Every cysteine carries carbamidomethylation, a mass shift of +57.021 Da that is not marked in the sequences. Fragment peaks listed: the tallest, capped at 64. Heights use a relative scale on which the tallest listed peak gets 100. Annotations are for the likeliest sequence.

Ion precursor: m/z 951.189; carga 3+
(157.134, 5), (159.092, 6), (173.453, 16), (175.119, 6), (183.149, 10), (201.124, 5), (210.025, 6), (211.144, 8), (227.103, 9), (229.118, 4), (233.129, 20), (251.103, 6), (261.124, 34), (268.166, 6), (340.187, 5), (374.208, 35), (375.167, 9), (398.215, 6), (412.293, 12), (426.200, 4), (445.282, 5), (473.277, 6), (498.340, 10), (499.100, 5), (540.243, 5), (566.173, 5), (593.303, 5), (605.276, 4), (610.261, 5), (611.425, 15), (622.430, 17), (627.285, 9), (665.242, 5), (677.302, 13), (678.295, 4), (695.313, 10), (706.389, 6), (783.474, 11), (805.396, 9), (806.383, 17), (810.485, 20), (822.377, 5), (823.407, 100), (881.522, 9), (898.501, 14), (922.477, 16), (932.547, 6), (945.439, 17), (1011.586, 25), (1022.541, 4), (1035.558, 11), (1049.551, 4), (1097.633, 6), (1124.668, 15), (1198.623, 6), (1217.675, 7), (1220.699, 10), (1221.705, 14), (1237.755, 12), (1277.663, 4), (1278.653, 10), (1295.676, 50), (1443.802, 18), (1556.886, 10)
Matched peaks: {"398.215": "y3 +NHK", "627.285": "y5 +ND", "823.407": "y7 +PV", "922.477": "y8 +V", "1035.558": "y9 +L", "1198.623": "y10 +Y", "1295.676": "y11 +P", "412.293": "b4", "622.430": "b6 +PL", "1097.633": "b10", "1443.802": "b14", "1556.886": "b15 +I", "610.261": "y5-NH3", "805.396": "y7-H2O", "806.383": "y7-NH3", "1277.663": "y11-H2O", "1278.653": "y11-NH3", "268.166": "GLP internal", "374.208": "LPY internal", "375.167": "PYN internal", "426.200": "PVND internal", "473.277": "PYLV internal", "540.243": "PVNDN internal", "677.302": "PVNDNH internal"}
What it could be:
1. KLGLPLPYNTFGAAIPYLVPVNDNHK [fairly high]
Modified residues: none
Elemental formula: C135H207N33O35
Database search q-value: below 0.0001
Source protein: SpoIID/LytB domain protein (HMPREF0397_1364, D5RDS9)
Location: 60-85
Measured neutral mass: 2850.545 Da
Further peaks fit a co-eluting peptide: IDNLHISIDMNVFDPEIAPGVSVPVR (3+, m/z 949.83): y1 175.119, b2 229.118, b5 593.303, b6 706.389, y8 810.485, y9 881.522, y12 1220.699

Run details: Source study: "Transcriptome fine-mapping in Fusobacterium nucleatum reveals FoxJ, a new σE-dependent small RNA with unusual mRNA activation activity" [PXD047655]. Biological source: Fusobacterium nucleatum subsp. nucleatum ATCC 23726. Experimental condition: strain: ATCC 23726; material: cells; genome: NZ_CP028109.1. Peptides were produced with trypsin as the protease. Setup: Orbitrap Fusion, HCD.